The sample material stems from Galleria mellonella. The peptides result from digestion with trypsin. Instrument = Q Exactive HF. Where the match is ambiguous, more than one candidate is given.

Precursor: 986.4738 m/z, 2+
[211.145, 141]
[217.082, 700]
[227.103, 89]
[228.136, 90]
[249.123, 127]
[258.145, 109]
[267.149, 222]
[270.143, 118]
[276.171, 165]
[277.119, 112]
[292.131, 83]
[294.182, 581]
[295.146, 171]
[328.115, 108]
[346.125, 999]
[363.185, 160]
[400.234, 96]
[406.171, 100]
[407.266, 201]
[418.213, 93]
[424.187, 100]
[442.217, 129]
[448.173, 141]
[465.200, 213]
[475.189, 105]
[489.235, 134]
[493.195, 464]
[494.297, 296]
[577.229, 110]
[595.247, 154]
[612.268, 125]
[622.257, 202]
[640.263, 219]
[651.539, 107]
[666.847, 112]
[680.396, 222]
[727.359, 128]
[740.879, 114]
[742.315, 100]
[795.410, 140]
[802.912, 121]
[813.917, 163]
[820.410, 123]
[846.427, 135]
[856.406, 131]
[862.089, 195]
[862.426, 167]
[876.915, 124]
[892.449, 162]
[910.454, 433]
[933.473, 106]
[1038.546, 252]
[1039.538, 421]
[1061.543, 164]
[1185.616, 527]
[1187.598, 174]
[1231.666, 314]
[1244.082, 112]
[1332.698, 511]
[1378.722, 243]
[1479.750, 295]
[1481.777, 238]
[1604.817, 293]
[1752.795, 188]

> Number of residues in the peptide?
16 residues long.

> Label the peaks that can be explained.
m/z 294.182: y2+
m/z 407.266: y3+
m/z 494.297: y4+
m/z 680.396: y6+
m/z 910.454: y8+
m/z 1038.546: y9+
m/z 1185.616: y10+
m/z 1332.698: y11+
m/z 666.847: y11++
m/z 1479.750: y12+
m/z 813.917: y13++
m/z 217.082: b2+
m/z 346.125: b3+
m/z 493.195: b4+
m/z 640.263: b5+
m/z 276.171: y2-H2O+
m/z 892.449: y8-H2O+
m/z 328.115: b3-H2O+
m/z 475.189: b4-H2O+
m/z 622.257: b5-H2O+
m/z 465.200: a4+
m/z 612.268: a5+
m/z 249.123: internal EF-CO
m/z 267.149: internal FF-CO
m/z 277.119: internal EF
m/z 295.146: internal FF
m/z 424.187: internal EFF
m/z 442.217: internal FFF

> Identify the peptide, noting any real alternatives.
SEEFFFFKDDSVSLFK [near certain]

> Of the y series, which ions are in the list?
y2, y3, y4, y6, y8, y9, y10, y11, y12 and y13.